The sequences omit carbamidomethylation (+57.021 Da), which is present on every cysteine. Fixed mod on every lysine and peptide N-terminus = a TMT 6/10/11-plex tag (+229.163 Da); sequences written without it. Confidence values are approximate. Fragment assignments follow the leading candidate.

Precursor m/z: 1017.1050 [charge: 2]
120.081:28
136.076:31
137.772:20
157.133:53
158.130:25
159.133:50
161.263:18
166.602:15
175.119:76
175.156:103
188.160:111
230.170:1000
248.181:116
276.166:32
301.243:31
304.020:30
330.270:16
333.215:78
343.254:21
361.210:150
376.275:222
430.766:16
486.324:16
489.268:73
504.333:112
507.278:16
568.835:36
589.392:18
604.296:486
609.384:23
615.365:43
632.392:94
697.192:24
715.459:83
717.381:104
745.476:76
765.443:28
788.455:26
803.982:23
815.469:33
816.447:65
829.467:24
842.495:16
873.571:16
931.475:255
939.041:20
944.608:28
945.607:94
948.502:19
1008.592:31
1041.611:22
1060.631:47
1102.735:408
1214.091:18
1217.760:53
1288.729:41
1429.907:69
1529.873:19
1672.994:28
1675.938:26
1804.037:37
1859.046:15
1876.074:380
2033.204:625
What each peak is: tag ion = 230.170, a1 = 333.215, b1 = 361.210, y1 = 376.275, y2-H2O = 486.324, b2 = 489.268, y2 = 504.333, b3 = 604.296, y6^2 = 609.384, y3-NH3 = 615.365, y3 = 632.392, y8^2 = 715.459, b4 = 717.381, y4 = 745.476, b9^2 = 765.443, a5 = 788.455, b5 = 816.447, b10^2 = 829.467, b6 = 931.475, precursor-NH3^2 = 1008.592, y5 = 1102.735, y6 = 1217.760, b7 = 1288.729, y8 = 1429.907, b9 = 1529.873, y10 = 1672.994, precursor = 2033.204
Call: MQDLVDKLQQK
Confidence: 0.99
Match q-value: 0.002

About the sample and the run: Sample details: organism: Eulimnogammarus verrucosus; material: whole body; mixed conditions: heat shock (24.6 °C, 24 h), control 6 °C before and after exposition, pooled reference. For digestion, trypsin was used. Spectra were acquired on Q Exactive. The software merged each recognised isotope cluster into one peak at charge 1.